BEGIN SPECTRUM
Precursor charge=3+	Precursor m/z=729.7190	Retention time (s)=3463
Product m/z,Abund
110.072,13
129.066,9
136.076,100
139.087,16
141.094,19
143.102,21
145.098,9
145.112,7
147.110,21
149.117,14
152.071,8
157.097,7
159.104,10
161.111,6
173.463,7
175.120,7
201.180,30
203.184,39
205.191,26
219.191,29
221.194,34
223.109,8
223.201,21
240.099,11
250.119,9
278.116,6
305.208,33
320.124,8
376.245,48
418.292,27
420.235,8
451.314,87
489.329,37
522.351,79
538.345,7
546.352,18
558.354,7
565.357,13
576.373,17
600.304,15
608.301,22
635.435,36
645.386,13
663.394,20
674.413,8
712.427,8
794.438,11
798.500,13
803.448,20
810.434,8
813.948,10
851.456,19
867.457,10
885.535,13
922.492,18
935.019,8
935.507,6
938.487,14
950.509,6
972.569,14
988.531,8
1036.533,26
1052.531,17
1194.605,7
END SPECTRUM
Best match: [+304.2054]-ALSSM[+15.9949]GANYSSYLAK[+304.2054] - secure
Monoisotopic mass: 2186.1503 Da | Error: -6.9 ppm | Matched intensity: 46% | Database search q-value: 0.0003 | From protein: Troponin T, fast skeletal muscle (TNNT3, Q75NG9) | Organism: Sus scrofa | Order taken from the database: none
What each peak is:
  129.066 int GA
  136.076 imm(Y)
  376.245 b1
  451.314 y1
  489.329 b2
  522.351 y2
  558.354 b3-H2O
  576.373 b3
  635.435 y3
  645.386 b4-H2O
  663.394 b4
  798.500 y4
  803.448 b6-CH4SO
  810.434 b5
  867.457 b6
  885.535 y5
  938.487 b7
  972.569 y6
  988.531 b8-CH4SO
  1052.531 b8

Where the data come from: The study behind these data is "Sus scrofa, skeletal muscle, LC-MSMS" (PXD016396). Sample origin: Sus scrofa domesticus. Weaned piglets were fed a control diet (1.31% lysine), a lysine-deficient diet (0.83%), or a lysine-deficient diet followed by rescue with the control level, to test whether satellite cells and the mTORC1 pathway mediate lysine-driven muscle growth. Longissimus dorsi muscle from day 28 was analysed by 8-plex iTRAQ proteomics, with the three diet groups multiplexed in each run. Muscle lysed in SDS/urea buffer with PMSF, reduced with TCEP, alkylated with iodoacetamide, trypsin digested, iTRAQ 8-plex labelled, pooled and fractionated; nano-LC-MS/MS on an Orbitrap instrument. Recorded for this sample: run type: fraction series; strain: Duroc x Landrace x Large White crossbred; material: longissimus dorsi skeletal muscle; multiplexed diets: control (1.31% lysine), lysine deficiency (0.83% lysine), lysine rescue, pooled reference; fraction: 8. Proteins were digested with trypsin. Recorded with HCD fragmentation (instrument: Orbitrap Fusion).